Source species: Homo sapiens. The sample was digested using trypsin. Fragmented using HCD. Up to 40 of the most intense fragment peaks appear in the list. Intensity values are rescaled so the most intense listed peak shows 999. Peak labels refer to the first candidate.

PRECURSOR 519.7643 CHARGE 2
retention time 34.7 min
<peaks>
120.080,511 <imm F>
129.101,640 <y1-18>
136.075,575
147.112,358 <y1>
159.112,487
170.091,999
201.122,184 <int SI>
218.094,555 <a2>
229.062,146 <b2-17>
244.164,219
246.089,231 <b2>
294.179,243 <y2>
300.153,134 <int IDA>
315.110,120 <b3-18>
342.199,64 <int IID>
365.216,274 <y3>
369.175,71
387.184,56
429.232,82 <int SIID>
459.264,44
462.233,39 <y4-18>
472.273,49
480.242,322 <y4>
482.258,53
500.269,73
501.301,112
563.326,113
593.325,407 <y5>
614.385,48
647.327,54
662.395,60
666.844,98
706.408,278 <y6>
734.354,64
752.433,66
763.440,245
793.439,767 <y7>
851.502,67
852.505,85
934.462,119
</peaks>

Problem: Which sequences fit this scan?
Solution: NMSIIDAFK
P(correct): 99%

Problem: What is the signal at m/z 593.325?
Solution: The signal at m/z 593.325 is annotated y5: the last 5 residues (IDAFK), charge 1+.